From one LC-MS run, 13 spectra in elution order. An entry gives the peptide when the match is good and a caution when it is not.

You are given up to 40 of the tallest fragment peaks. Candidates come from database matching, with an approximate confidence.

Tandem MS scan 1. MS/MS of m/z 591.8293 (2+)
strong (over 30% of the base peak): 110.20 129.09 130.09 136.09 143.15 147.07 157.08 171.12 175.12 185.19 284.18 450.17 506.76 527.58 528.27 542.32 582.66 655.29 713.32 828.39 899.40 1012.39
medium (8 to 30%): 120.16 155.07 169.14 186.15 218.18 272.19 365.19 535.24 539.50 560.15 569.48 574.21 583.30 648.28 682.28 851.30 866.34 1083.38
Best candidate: VALADK[Carbamidomethyl]YFAK (0.75)
What each peak is: immonium F 120.16, y1-18 129.09, immonium Y 136.09, a2 143.15, y1 147.07, b2 171.12, y2 218.18, b3 284.18, y3 365.19, y7(2+) 450.17, y8(2+) 506.76, y4 528.27, y9(2+) 542.32, precursor-18(2+) 582.66, b6 655.29, y5 713.32, y6 828.39, y7 899.40, y8 1012.39, y9 1083.38

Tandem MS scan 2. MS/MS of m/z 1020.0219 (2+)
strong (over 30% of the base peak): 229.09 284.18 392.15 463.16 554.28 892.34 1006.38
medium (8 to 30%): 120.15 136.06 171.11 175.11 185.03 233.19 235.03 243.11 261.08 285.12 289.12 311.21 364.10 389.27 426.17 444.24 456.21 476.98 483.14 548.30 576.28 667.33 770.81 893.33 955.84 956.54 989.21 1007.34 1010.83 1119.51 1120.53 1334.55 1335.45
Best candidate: VEYALQ[Deamidated]SQINPQLAGHGGR (0.30); or VEYALQSQ[Deamidated]INPQLAGHGGR (0.20); or VEYALQSQINPQLAGHGGR via the M+1 peak (0.20); or VEYALQSQIN[Deamidated]PQLAGHGGR (0.15)
What each peak is (first sequence): immonium Y 136.06, y1 175.11, b2 229.09, y3 289.12, a3 364.10, b3 392.15, y4 426.17, b4 463.16, y5 483.14, a5 548.30, y6 554.28, b5 576.28, y7 667.33, y9 892.34, y9 iso1 893.33, y10 1006.38, y10 iso1 1007.34, precursor-18(2+) 1010.83, y11 1119.51, y11 iso1 1120.53, y13 1334.55

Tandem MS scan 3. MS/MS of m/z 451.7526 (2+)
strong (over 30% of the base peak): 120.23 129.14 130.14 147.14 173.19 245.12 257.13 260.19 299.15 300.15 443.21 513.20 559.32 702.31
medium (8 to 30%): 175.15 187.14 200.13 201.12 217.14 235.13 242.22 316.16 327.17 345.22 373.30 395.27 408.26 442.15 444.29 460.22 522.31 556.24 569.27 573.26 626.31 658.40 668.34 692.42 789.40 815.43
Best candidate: N[Ammonia-loss]FVDAIIK (0.75)
What each peak is: immonium F 120.23, y1-18 129.14, y1 147.14, a2 217.14, y2-18 242.22, b2 245.12, y2 260.19, a3 316.16, b3-17 327.17, y3 373.30, b4-17 442.15, precursor-18(2+) 443.21, y4 444.29, b5-17 513.20, y5 559.32, b6-17 626.31, y6 658.40

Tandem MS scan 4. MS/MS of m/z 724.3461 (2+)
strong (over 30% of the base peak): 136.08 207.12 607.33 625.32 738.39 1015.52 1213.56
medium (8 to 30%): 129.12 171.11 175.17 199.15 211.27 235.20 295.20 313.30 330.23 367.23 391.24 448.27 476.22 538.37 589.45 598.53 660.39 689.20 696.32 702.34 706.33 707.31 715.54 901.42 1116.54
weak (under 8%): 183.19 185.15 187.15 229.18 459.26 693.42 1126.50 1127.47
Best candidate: AYPTNYLSFSER (0.99)
Molecular formula: C66H94N16O21
Matched intensity: 65%
Residues whose order the peaks leave open: A1-Y2, S10-E11
What each peak is: immonium Y 136.08, y1 175.17, a2 207.12, b2 235.20, y3 391.24, y4 538.37, y10-18(2+) 598.53, y10(2+) or y5-18 607.33, y5 625.32, b6-17 693.42, precursor-18(2+) 715.54, y6 738.39, y7 901.42, y8 1015.52, y9 1116.54, b10-18 1126.50, y10 1213.56

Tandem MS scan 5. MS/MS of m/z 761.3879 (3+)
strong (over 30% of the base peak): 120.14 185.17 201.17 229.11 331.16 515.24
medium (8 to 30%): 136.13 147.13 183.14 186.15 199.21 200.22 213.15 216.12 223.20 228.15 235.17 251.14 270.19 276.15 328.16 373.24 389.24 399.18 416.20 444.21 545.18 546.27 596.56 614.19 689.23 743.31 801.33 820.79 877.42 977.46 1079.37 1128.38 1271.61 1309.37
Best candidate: NLNVSIPDGHFTAIIGPNGC[Carbamidomethyl]GK via the M+1 peak (0.45)
What each peak is: immonium F 120.14, y1 147.13, a2 200.22, b2 228.15, y15(3+) or b10-18(2+) 515.24, y6-18 614.19, y7 689.23, y16(2+) 820.79, y17(2+) 877.42

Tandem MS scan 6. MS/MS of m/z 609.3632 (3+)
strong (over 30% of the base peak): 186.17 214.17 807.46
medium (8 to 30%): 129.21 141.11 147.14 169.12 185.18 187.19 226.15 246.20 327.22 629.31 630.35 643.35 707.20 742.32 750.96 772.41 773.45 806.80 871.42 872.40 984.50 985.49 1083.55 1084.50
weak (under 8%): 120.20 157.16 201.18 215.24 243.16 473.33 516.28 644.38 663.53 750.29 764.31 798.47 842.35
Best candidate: NVLSSGK[Carbamidomethyl]VIVEGINLVK (0.70)
What each peak is: y1-18 129.21, y1 147.14, a2 186.17, b2 214.17, y2 246.20, b3 327.22, y4 473.33, y6 643.35, y12(2+) 663.53, y13(2+) 707.20, y14(2+) 750.29, y7 772.41, y7 iso1 773.45, y15(2+) 807.46, b8 842.35, y8 871.42, y8 iso1 872.40, y9 984.50, y9 iso1 985.49, y10 1083.55

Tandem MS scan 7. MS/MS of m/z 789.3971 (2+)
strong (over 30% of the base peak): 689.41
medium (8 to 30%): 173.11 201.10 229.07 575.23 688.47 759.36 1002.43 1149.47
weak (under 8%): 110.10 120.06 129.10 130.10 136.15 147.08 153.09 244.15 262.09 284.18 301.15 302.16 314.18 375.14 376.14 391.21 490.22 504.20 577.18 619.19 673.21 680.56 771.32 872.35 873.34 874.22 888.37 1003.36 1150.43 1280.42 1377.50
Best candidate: TVPMFNEALAELN[Deamidated]K (0.99)
Molecular formula: C70H112N16O23S
Matched intensity: 76%
Residues whose order the peaks leave open: T1-V2
What each peak is: immonium F 120.06, y1-18 129.10, y1 147.08, a2 173.11, b2 201.10, y2-18 244.15, y2 262.09, y3 375.14, y4 504.20, y5 575.23, b6-17 673.21, y6 688.47, y12(2+) 689.41, y7 759.36, b8-18 872.35, b8-17 873.34, y8 888.37, y9 1002.43, y10 1149.47, y10 iso1 1150.43, y11 1280.42, y12 1377.50

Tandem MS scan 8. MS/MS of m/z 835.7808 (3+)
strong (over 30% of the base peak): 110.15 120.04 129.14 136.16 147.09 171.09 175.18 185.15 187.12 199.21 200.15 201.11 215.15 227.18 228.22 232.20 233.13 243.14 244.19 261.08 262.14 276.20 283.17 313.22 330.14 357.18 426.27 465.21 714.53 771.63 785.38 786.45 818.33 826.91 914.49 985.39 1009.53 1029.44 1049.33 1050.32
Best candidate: VVNLIQSQFTIVIPGM[Oxidation]YHSVDK via the M+1 peak (0.90)
Molecular formula: C114H182N28O33S
Matched intensity: 31%
Residues whose order the peaks leave open: I5-I13, P14-D21
What each peak is: immonium H 110.15, immonium F 120.04, y1-18 129.14, immonium Y 136.16, y1 147.09, a2 171.09, b2 199.21, b3 313.22, b4 426.27, b9 or b18(2+) 1029.44, y9 1049.33, y9 iso1 1050.32

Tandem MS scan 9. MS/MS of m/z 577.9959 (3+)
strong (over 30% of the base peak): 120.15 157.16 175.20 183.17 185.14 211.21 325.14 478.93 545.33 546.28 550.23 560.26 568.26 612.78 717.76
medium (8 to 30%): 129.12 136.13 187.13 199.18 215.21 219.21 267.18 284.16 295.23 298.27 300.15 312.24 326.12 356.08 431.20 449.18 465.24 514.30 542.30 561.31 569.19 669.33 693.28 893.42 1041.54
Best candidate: AILPILW[Dioxidation]SLFPHHR (0.85)
Molecular formula: C84H126N22O18
Matched intensity: 50%
Residues whose order the peaks leave open: A1-I2, L6-W7, S8-L9
What each peak is: immonium F 120.15, a2 or y1-18 157.16, y1 175.20, b2 185.14, y2-17 295.23, b3 298.27, y2 312.24, y3-18 431.20, y3 449.18, y11(3+) 478.93, y4 546.28, y9(2+) 612.78, y10(2+) 669.33, y5 693.28, y11(2+) 717.76, y7 893.42

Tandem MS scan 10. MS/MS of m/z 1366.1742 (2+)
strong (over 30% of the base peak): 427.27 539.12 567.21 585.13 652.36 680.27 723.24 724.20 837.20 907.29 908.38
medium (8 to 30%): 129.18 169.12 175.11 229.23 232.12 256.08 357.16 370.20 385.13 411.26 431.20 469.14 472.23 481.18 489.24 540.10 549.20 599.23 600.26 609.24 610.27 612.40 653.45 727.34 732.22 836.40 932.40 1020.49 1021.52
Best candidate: LTNNNAQGEYYITDIIALAYQEGR via the M+1 peak (0.90)
Molecular formula: C120H184N32O41
Matched intensity: 41%
Residues whose order the peaks leave open: L1-I15, Q21-E22
What each peak is: y1 175.11, y2 232.12, y4-17 472.23, y4 489.24, b6-18 610.27, y5 652.36, y5 iso1 653.45, y6 723.24, y6 iso1 724.20, y7 836.40, y8 907.29, y8 iso1 908.38, y9 1020.49

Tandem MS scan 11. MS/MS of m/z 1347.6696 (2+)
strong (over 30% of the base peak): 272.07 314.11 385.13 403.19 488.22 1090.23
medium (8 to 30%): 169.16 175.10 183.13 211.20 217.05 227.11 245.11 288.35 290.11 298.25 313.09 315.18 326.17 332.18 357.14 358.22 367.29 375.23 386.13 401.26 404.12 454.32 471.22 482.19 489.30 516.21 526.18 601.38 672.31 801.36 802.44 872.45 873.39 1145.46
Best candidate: LMSAIPLN[Deamidated]GVC[Carbamidomethyl]DNYSWAEAISLLR (0.75); or LMSAIPLNGVC[Carbamidomethyl]DN[Deamidated]YSWAEAISLLR (0.10)
These differ only in where the modification sits.
What each peak is (first sequence): y1 175.10, a2 217.05, b2-18 227.11, b2 245.11, b3-18 314.11, b3 332.18, a4 375.23, b4-18 385.13, b4-18 iso1 386.13, y3 401.26, b4 403.19, b4 iso1 404.12, y4-17 471.22, y4 488.22, y4 iso1 489.30, b5 516.21, y5 601.38, y6 672.31, y7 801.36, y8 872.45, y8 iso1 873.39, y19(2+) 1090.23, y10 1145.46

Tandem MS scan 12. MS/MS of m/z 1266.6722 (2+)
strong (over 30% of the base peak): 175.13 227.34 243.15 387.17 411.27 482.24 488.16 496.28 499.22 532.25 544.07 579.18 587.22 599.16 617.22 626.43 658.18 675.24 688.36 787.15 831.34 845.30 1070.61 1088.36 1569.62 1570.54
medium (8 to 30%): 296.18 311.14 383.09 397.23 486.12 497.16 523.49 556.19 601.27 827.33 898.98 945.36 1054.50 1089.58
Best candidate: LLTTDMTSVPATVIGEEVADLSLR via the M+1 peak (0.90)
Molecular formula: C109H187N27O39S
Matched intensity: 38%
Residues whose order the peaks leave open: L1-D5, T7-V9, P10-I14, G15-D20, L21-L23
What each peak is: y1 175.13, b3-17 311.14, b4-18 411.27, y4 488.16, b5 544.07, b6 675.24, b8-18 845.30, b9-17 945.36, y10 1088.36, y15 1569.62, y15 iso1 1570.54

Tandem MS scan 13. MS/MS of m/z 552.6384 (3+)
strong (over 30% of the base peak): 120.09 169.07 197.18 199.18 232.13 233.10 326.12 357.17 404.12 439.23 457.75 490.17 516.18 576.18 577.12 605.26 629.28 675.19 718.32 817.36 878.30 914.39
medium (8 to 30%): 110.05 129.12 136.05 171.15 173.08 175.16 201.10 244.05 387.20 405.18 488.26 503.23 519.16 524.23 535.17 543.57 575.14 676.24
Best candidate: [Delta:H(2)C(2)]-FVNELLPVIDSLDR (0.90)
Matched intensity: 38%
Residues whose order the peaks leave open: F1-N3, S11-D13
What each peak is: immonium F 120.09, y1 175.16, b3 387.20, y8(2+) 457.75, a4 488.26, y4 490.17, b4 516.18, y5 605.26, b5 629.28, y6 718.32, y7 817.36, y8 914.39

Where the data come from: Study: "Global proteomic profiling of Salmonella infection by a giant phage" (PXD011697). The material is from Salmonella phage SPN3US. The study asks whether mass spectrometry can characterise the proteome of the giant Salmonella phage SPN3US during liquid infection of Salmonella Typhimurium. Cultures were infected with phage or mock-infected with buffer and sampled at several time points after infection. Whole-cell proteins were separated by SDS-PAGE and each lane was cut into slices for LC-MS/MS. Experimental condition: material: cells; medium: M9CA medium with glucose. Protein digestion was performed with trypsin. Mass spectrometer used: Orbitrap Fusion Lumos. The fragment scans are low resolution (about ±0.5 m/z).